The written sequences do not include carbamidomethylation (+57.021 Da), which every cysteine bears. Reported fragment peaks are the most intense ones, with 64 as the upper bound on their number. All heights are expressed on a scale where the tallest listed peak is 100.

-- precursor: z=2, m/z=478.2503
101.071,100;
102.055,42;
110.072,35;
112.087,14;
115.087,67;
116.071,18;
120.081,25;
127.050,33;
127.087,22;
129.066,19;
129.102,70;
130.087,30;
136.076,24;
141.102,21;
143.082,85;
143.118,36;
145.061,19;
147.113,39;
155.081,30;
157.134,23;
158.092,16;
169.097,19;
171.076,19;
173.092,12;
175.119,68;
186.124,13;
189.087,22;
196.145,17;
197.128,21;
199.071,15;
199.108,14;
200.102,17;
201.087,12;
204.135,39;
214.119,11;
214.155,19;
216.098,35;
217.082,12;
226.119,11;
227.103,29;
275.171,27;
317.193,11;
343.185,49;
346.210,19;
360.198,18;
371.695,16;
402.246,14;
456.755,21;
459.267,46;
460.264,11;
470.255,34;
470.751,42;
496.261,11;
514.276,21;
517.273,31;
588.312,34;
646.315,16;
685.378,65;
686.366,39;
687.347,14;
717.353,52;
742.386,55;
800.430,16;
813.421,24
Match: AAAGPEGGGLR
Match confidence: 99%
Mods: none | Chemical formula: C39H66N14O14 | Calculated monoisotopic mass: 954.4883 Da | Precursor mass error: -2.3 ppm | Organism: Chlorella vulgaris
Peak annotations: 143.082 b2+ | 175.119 y1+ | 115.087 a2+ | 742.386 y8+ | 343.185 y7++ | 459.267 y5+ | 102.055 imm(E) | 588.312 y6+ | 813.421 y9+ | 200.102 internal AAG | 371.695 y8++ | 158.092 y1-NH3+ | 112.087 imm(R-NH3) | 402.246 y4+ | 186.124 a3+ | 226.119 internal AGP | 214.119 b3+

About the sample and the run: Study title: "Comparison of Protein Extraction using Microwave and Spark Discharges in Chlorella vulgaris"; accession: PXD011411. Taxon: Chlorella vulgaris. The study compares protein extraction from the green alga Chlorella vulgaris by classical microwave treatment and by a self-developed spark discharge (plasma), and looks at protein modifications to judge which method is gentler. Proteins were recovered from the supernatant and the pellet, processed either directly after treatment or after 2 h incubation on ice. Conditions of this sample: material: whole cells; treatment: spark discharge; extract: pellet; time: directly processed. Proteins were proteolysed with trypsin. The measurements used Q Exactive as the mass spectrometer and HCD for fragmentation.